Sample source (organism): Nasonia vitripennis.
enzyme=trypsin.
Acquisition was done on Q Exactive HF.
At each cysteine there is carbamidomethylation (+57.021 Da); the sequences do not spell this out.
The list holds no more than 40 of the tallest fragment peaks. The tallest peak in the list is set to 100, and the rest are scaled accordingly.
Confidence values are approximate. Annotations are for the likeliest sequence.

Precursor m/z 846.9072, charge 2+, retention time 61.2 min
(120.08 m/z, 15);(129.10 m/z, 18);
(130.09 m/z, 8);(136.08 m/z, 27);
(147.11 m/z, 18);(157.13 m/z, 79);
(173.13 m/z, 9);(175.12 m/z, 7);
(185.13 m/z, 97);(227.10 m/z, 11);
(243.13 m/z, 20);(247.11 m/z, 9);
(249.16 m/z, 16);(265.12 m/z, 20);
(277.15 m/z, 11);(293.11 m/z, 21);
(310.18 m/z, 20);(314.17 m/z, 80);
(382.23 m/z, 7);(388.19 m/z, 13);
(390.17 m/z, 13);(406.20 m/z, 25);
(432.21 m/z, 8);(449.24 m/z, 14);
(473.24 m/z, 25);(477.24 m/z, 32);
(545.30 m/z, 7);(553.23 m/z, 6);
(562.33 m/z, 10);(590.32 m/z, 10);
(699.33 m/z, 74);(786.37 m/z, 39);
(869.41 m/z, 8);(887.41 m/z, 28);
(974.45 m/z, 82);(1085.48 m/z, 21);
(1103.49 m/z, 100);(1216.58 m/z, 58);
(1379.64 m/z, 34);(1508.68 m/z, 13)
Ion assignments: y1 +K = 147.11; y2 +Y = 310.18; y3 +Y = 473.24; y5 +PE = 699.33; y6 +S = 786.37; y7 +T = 887.41; y8 +S = 974.45; y9 +E = 1103.49; y10 +L = 1216.58; y11 +Y = 1379.64; y12 +E = 1508.68; b2 +AL = 185.13; b3 +E = 314.17; b4 +Y = 477.24; b5 +L = 590.32; y1-18 = 129.10; y1-17 = 130.09; y7-18 = 869.41; y9-18 = 1085.48; a2 = 157.13; a5 = 562.33; int. PE = 227.10; int. LE = 243.13; int. YL-28 = 249.16; int. EY-28 = 265.12; int. YL = 277.15; int. EY = 293.11; int. LEY-18 = 388.19; int. PEY = 390.17; int. LEY = 406.20; int. PEYY = 553.23; imm(Y) = 136.08
Shortlist:
1. ALEYLESTSPEYYK [99%]
Modified residues: none
Chemical formula: C78H113N15O27
Mass error: +4.0 ppm
Share of listed intensity explained: 93%
Backbone bonds with an ion: 11 of 13
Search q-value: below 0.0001
Neutral mass: 1691.800 Da
Order not shown by the fragments: A1-L2, P10-E11